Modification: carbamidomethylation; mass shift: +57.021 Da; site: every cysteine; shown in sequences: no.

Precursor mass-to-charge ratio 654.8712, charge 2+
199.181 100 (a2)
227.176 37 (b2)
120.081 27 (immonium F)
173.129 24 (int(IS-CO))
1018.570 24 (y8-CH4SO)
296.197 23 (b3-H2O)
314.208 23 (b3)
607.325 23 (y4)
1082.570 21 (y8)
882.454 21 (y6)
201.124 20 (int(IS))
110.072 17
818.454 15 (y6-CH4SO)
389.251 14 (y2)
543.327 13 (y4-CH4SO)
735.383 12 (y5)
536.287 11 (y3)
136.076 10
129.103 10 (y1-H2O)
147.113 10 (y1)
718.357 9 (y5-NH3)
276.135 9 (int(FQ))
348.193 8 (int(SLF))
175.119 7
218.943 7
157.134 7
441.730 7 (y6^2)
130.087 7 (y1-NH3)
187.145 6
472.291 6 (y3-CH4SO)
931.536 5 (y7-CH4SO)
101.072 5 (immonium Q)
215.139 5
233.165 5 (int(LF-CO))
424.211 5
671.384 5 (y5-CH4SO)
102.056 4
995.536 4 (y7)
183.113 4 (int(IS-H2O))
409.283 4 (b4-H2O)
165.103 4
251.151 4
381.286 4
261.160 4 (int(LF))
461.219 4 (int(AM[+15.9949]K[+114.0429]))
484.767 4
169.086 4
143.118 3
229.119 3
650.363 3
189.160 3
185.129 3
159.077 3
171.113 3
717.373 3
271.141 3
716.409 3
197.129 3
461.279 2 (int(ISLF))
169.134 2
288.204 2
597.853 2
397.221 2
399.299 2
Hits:
- LISLFQAM[+15.9949]K[+114.0429]K | very high
Formula: C59H101N15O16S | Calculated monoisotopic mass: 1307.7271 Da | Precursor mass error: +0.5 ppm | Matched intensity: 80% | Backbone bonds with an ion: 8 of 9 | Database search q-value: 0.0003 | Measured neutral mass: 1307.728 Da | Stretches of unproven order: none

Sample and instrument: Sample from Homo sapiens. Sample conditions: strain: U2OS; material: cells; treatment: MG132 (proteasome inhibitor); dose: 10 µM; time: 4 h; medium: DMEM with 10% fetal bovine serum; extract: diGly (K-ε-GG) antibody enrichment; fraction: pool P2. Peptides were generated by digestion with trypsin. The spectra come from Q Exactive, and fragmentation was by HCD.